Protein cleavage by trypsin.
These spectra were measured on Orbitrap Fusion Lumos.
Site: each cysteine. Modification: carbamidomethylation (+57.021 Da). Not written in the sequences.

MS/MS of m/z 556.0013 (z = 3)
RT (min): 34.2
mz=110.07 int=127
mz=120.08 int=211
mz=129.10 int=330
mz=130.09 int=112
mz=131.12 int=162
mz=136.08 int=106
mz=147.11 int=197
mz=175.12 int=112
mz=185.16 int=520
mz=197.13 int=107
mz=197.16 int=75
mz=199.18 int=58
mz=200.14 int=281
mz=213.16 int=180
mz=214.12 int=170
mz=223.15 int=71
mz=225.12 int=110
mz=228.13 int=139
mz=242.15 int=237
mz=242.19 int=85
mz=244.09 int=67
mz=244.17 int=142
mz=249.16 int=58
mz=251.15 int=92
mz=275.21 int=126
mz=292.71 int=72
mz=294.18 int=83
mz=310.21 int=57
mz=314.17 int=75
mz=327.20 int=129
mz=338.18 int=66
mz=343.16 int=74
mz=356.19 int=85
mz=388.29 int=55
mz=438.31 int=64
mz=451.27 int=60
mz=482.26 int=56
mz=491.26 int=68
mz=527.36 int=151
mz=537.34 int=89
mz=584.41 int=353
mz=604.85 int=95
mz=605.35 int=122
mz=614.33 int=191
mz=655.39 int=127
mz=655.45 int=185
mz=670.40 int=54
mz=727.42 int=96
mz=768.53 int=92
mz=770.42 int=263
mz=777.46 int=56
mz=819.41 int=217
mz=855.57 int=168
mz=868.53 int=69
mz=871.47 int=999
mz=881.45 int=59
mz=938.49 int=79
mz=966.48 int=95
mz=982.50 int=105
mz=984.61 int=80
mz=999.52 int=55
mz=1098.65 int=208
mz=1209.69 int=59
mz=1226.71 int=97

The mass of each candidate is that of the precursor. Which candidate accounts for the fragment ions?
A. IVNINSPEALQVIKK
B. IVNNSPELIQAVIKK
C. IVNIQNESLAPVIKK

Answer: C (IVNIQNESLAPVIKK). Ion matches (b and y): 9 for A, 7 for B and 15 for C.

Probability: 0.99
Fragment assignments: [(129.10, "y1-H2O"), (130.09, "y1-NH3"), (147.11, "y1"), (185.16, "a2"), (213.16, "b2"), (275.21, "y2"), (292.71, "y5++"), (310.21, "int(PVI)"), (327.20, "b3"), (356.19, "int(NIQ)"), (388.29, "y3"), (438.31, "int(PVIK)"), (584.41, "y5"), (604.85, "y11-H2O++"), (605.35, "y11-NH3++"), (655.45, "y6"), (670.40, "y12++"), (727.42, "y13++"), (768.53, "y7"), (855.57, "y8"), (984.61, "y9"), (1098.65, "y10"), (1209.69, "y11-NH3"), (1226.71, "y11")]
Likely also present: LQTGVYLYR (2+, m/z 556.81): y1 175.12, b2 242.15, y2 338.18, y3 451.27, y4 614.33, y6 770.42, y7 871.47, y8 999.52